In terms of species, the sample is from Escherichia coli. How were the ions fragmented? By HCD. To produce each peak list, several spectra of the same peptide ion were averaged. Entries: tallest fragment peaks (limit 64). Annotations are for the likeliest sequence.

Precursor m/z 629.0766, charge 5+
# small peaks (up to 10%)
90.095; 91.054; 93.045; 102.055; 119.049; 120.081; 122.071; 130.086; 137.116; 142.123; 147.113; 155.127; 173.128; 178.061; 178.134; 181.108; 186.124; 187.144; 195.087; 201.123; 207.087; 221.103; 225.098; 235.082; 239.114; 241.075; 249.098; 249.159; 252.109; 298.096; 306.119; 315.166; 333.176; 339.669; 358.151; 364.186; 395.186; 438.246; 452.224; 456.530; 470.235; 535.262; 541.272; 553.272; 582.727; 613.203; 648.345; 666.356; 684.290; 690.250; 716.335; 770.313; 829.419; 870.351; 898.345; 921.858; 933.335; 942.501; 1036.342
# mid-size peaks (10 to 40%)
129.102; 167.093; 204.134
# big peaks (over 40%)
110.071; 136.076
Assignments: 147.113 [y1+ +K] | 204.134 [y2+ +G] | 333.176 [y3+ +E] | 167.093 [y3++] | 470.235 [y4+ +H] | 541.272 [y5+ +A] | 339.669 [y6++ +H] | 684.290 [y11++] | 456.530 [y11+++] | 770.313 [y13++ +GD] | 870.351 [y15++ +AE] | 921.858 [y16++ +C] | 553.272 [b5+] | 666.356 [b6+ +L] | 829.419 [b7+ +Y] | 942.501 [b8+ +L] | 129.102 [y1-H2O+] | 130.086 [y1-NH3+] | 186.124 [y2-H2O+] | 315.166 [y3-H2O+] | 452.224 [y4-H2O+] | 395.186 [y7-H2O++] | 535.262 [b5-H2O+] | 648.345 [b6-H2O+] | 187.144 [a2+] | 173.128 [SL-CO internal] | 195.087 [GH internal] | 201.123 [SL internal] | 207.087 [HS-H2O internal] | 225.098 [HS internal] | 241.075 [HC internal] | 252.109 [NH internal] | 298.096 [GHC internal] | 358.151 [YGH internal] | 364.186 [SLY internal] | 102.055 [imm E] | 110.071 [imm H] | 136.076 [imm Y]
Peptide matches:
  LTNHSLYLYGHCAEGDC[Carbamidomethyl]REDEHAHEGK [0.99]
Modified residues: carbamidomethylation on C17
Formula: C131H193N41O46S2
Calculated mass: 3140.3465 Da
Explained intensity: 80%
Bonds covered: 14 of 26
Source protein: Ferric uptake regulation protein (fur, P0A9A9)
Taxon: Escherichia coli